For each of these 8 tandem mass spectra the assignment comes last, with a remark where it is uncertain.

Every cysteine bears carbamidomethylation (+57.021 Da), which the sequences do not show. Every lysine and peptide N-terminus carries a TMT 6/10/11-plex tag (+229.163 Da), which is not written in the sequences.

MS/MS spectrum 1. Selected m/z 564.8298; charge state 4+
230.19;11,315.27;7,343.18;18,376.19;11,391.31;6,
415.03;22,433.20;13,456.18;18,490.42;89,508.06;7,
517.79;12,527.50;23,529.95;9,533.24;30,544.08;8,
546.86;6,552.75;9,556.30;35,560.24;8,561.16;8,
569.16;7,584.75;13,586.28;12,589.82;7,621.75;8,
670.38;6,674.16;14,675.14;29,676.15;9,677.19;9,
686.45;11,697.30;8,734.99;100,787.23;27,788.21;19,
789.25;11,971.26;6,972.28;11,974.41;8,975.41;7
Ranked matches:
- FAINIPEAHKGDEK, almost certain
Explained intensity: 54% | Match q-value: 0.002
Annotated peaks: y9++ (734.99), y9+++ (490.42), a3+ (533.24), b4+ (675.14), y7+++ (415.03), b12+++ (584.75), y5++ (517.79), y6++ (586.28), y8++ (686.45), y1+ (376.19), y4+ (677.19), b4+ 13C (676.15), b3+ (561.16), b7++ (508.06)

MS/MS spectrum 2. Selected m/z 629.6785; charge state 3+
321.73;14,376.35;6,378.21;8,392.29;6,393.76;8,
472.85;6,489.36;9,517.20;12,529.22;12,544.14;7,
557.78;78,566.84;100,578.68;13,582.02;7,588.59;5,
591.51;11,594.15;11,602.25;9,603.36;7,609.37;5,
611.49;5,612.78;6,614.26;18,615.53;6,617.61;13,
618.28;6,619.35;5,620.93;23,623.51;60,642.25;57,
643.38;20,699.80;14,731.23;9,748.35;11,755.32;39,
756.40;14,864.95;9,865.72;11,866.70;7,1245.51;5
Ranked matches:
- STAALSGDTVIPICPR, about even
Annotated peaks: b10++ (566.84), b10-H2O++ (557.78), b11++ (623.51), y5+ (642.25), y6+ (755.32), y5+ 13C (643.38), b11-H2O++ (614.26), y6+ 13C (756.40), y5++ (321.73), y13++ (699.80), b9++ (517.20), b3+ (489.36), y6++ (378.21), b11+ (1245.51)

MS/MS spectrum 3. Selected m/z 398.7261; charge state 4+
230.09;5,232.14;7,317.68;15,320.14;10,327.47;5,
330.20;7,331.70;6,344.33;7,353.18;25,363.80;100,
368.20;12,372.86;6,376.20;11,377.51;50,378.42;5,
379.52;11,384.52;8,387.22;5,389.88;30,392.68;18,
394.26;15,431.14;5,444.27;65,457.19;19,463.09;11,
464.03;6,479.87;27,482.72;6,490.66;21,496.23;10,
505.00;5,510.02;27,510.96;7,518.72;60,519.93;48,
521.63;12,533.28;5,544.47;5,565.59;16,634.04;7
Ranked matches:
- FQEAEERPK, highly likely
Explained intensity: 20% | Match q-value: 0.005
Annotated peaks: y5++ (444.27), y6++ (479.87), b4++ (353.18), parent-H2O++++ (394.26), y1+ (376.20), y7++ (544.47)

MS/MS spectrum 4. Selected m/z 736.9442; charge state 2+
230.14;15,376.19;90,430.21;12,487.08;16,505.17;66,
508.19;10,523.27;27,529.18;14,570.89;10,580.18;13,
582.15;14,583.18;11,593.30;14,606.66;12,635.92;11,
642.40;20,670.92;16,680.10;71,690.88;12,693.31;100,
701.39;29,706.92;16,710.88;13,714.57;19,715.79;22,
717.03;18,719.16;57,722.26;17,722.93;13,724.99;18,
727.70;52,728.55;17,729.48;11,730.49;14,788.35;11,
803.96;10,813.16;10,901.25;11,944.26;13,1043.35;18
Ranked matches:
- SIVMQIVNALR, highly likely
Explained intensity: 11% | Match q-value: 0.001
Annotated peaks: parent-H2O++ (727.70), b4-H2O+ (642.40), b3+ (529.18), b2+ (430.21), b5+ (788.35)

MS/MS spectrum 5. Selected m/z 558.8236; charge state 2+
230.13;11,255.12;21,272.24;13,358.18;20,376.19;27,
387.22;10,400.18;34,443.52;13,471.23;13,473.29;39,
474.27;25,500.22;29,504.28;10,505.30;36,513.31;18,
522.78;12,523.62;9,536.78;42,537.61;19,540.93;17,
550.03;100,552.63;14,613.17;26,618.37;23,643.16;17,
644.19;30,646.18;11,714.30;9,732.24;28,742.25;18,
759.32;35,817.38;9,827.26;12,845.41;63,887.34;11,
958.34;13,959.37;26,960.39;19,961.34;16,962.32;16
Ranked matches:
- QLCTIPR, highly likely
Explained intensity: 40% | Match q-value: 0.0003
Annotated peaks: parent-H2O++ (550.03), b5+ (845.41), y6+ (759.32), b4+ (732.24), b3-H2O+ (613.17), y2-NH3+ (255.12), b1+ (358.18), y6-NH3+ (742.25), b2+ (471.23), y2+ (272.24), b5-H2O+ (827.26), y5+ (646.18), b4-H2O+ (714.30)

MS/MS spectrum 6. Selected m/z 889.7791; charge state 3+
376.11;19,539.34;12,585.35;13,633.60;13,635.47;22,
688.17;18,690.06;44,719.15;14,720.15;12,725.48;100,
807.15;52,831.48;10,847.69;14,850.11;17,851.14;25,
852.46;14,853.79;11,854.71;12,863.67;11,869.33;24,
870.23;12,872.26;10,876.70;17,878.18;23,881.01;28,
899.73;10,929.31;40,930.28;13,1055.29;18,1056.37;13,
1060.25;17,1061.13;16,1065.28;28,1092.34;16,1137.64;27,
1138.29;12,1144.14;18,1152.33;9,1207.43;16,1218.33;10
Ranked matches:
- VYDEEATDLLAYWNDTYK, highly likely
Explained intensity: 48% | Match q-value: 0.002
Annotated peaks: b11++ (725.48), b12++ (807.15), b10++ (690.06), b16++ (1065.28), b17-H2O++ (1137.64), y5+ (869.33), y1+ (376.11), y6+ (1055.29), y6+ 13C (1056.37), b9++ (633.60), y5+ 13C (870.23), y2+ (539.34), b13++ (899.73), y7+ (1218.33), b8+ (1152.33)

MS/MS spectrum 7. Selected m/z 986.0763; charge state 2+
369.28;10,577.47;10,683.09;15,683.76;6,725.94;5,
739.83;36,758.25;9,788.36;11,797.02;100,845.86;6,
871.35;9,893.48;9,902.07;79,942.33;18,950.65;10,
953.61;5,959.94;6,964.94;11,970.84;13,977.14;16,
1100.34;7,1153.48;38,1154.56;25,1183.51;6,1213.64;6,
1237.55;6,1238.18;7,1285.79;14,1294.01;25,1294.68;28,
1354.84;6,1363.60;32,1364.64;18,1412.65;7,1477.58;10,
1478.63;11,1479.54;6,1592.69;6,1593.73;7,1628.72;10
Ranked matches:
- LSEAQLAQLTLALGSAR, highly likely
Explained intensity: 14% | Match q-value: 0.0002
Annotated peaks: b7+ (942.33), parent-H2O++ (977.14), y8+ (788.36), y16+ (1628.72), b5+ (758.25), b6+ (871.35), y14+ (1412.65), y12+ (1213.64), b9+ (1183.51)

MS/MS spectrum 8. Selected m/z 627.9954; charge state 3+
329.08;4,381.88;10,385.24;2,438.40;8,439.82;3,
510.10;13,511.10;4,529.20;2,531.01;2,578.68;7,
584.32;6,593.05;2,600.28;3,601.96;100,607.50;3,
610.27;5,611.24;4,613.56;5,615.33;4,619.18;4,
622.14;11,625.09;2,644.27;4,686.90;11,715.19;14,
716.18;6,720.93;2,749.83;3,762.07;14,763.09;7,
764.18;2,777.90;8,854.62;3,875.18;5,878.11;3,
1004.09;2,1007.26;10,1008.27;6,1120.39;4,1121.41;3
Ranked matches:
- ITSLAYEIHDGMFR, almost certain
Explained intensity: 41% | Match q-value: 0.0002
Annotated peaks: y6+ (762.07), b5+ or b11++ (715.19), y4+ (510.10), b10++ (686.90), parent-H2O+++ (622.14), b7+ (1007.26), y6++ (381.88), y7++ (438.40), y6+ 13C (763.09), b7+ 13C (1008.27), y7+ (875.18), b8+ (1120.39), y4+ 13C (511.10), b4+ (644.27), b8+ 13C (1121.41), y5+ (625.09), b3+ (531.01)

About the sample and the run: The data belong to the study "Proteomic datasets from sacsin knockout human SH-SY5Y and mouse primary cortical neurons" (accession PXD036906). This one is from Mus musculus. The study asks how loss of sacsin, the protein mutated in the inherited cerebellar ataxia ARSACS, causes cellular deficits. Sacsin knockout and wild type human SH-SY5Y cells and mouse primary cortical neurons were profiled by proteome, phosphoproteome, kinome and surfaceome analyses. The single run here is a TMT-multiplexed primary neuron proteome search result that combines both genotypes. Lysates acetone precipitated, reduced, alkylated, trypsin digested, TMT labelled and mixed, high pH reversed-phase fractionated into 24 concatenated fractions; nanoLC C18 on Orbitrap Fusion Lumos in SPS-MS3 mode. The proteins underwent trypsin digestion. Fragmentation | CID. Expect fragment mass errors of up to 0.5 m/z.